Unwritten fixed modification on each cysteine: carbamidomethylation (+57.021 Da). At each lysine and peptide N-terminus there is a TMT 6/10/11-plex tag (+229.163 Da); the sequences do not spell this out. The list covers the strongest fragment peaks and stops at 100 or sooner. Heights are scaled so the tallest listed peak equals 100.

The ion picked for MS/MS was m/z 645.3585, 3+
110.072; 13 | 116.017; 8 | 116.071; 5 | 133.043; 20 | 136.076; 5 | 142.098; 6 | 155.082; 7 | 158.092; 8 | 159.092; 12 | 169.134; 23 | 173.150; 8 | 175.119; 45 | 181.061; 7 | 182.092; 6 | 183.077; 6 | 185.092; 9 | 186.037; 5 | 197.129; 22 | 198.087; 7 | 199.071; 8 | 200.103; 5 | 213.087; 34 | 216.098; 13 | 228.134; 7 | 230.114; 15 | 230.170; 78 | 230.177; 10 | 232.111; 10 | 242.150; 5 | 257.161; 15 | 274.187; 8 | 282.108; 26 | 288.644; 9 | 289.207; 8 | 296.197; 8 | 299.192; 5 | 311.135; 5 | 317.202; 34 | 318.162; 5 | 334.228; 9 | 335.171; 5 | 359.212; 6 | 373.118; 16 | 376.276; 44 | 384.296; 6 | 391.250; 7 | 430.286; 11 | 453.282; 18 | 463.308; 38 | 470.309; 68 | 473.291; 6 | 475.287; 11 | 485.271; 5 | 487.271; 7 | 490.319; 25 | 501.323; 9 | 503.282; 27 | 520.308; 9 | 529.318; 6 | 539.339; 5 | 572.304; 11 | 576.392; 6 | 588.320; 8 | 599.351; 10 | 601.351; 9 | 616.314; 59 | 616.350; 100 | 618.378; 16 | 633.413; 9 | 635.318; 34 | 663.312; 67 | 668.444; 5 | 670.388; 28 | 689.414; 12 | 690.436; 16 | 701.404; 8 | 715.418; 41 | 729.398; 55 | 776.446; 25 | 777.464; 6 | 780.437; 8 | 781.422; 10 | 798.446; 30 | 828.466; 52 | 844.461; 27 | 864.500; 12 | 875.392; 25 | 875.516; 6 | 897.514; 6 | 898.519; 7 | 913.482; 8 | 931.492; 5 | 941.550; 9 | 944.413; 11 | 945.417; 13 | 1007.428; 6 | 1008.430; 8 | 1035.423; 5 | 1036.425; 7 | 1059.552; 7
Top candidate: SLADVESQVSAQNK [near certain, 99%]
Mods: only the fixed ones | Formula: C76[13C]8H142N20[15N]2O29 | Calculated monoisotopic mass: 1933.0522 Da | Precursor error: +0.8 ppm | Share of listed intensity explained: 28% | Bond coverage: 13 of 13 | Protein: Golgin subfamily B member 1 (GOLGB1, Q14789) | Protein positions: 1519-1532 | Taxon: Homo sapiens | Neutral mass: 1933.054 Da
Assigned peaks: 230.17 (whole tag) | 289.21 (a1) | 317.20 (b1) | 376.28 (y1) | 430.29 (b2) | 473.29 (y2-NH3) | 490.32 (y2) | 501.32 (b3) | 601.35 (y3-NH3) | 616.35 (b4) | 618.38 (y3) | 689.41 (y4) | 715.42 (b5) | 776.45 (y5) | 844.46 (b6) | 875.52 (y6) | 913.48 (b7-H2O) | 931.49 (b7) | 1059.55 (b8)
Likely co-fragmented peptide: SWCPDCVQAEPVVR, 3+, precursor 644.65. Ions: 175.12 (y1) | 274.19 (y2) | 470.31 (y4) | 503.28 (b2) | 599.35 (y5) | 663.31 (b3) | 670.39 (y6) | 798.45 (y7) | 875.39 (b5) | 897.51 (y8) | 1035.42 (b6)

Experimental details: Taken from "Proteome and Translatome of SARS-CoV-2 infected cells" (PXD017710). Species of origin: Homo sapiens. Recorded for this sample: run type: fraction series; material: cells; fraction: 3. Digest: trypsin. Which instrument and fragmentation? Q Exactive HF and HCD.